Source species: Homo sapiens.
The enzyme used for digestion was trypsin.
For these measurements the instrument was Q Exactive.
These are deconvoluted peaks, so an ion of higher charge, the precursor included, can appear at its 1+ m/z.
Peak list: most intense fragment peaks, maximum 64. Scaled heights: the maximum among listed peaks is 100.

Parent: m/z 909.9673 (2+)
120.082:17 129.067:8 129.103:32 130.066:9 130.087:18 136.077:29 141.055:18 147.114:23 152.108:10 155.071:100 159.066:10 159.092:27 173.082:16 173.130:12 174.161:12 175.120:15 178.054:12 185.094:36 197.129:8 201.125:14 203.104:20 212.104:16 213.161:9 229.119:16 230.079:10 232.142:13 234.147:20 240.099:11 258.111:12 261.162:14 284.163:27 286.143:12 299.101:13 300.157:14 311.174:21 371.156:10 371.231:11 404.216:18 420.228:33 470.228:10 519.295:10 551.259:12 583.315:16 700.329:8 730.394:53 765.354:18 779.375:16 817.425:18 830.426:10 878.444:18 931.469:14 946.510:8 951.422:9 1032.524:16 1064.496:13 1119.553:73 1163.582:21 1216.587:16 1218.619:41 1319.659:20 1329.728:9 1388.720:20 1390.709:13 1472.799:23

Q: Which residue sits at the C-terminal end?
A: Lysine, written K.

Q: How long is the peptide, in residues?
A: Its length is 17 residues.

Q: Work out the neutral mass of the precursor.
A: Neutral mass: 1817.920 Da; formula: (m/z − 1.00728) × 2.

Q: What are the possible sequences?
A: TTVEGLVSTNSPNVWSK, probability 0.99

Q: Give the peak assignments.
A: 147.11 y1 | 234.15 y2 | 420.23 y3 | 519.30 y4 | 730.39 y6 | 817.43 y7 | 931.47 y8 | 1032.52 y9 | 1119.55 y10 | 1218.62 y11 | 1388.72 y13 | 203.10 b2 | 129.10 y1-H2O | 130.09 y1-NH3 | 185.09 b2-H2O | 284.16 b3-H2O | 470.23 b5-H2O | 583.32 b6-H2O | 173.13 int TV-CO | 201.13 int TV | 212.10 int PN | 213.16 int LV | 229.12 int VE | 286.14 int VEG | 300.16 int EGL | 311.17 int PNV | 159.09 imm W

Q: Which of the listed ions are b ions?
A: b2.

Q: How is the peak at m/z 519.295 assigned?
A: Peak m/z 519.295 -> y4: the last 4 residues (VWSK), charge 1+.